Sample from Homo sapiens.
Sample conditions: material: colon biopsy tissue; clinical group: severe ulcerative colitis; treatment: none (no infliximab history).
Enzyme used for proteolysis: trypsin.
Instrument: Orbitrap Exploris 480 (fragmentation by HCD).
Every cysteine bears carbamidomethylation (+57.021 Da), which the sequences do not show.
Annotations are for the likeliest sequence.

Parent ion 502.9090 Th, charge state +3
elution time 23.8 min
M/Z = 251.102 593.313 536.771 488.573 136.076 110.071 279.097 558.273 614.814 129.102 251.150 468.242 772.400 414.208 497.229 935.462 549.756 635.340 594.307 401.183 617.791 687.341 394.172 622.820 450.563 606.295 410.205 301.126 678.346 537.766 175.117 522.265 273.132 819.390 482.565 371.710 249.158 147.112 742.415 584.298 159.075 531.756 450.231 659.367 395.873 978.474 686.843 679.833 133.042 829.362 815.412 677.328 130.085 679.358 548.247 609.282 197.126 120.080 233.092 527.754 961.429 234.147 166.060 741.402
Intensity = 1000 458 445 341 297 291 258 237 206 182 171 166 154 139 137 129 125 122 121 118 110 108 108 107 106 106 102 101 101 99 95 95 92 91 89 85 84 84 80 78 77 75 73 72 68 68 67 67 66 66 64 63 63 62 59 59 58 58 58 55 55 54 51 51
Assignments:
147.11 → y1 +K
234.15 → y2 +S
394.17 → y3 +C
815.41 → y6 +HIK[+43.0058]
978.47 → y7 +Y
558.27 → y8²⁺ +H
614.81 → y9²⁺ +L
279.10 → b2 +DY
829.36 → b6
129.10 → y1-H2O
130.09 → y1-NH3
548.25 → y4-NH3
549.76 → y8-NH3²⁺
606.30 → y9-NH3²⁺
687.34 → y10-H2O²⁺
251.10 → a2
497.23 → prec-NH3³⁺
110.07 → immonium H
133.04 → immonium C(cam)
136.08 → immonium Y
Rank 1: DYLHYHIK[+43.0058]CSK
Match probability: 70%
Alternative assignments: something else 30%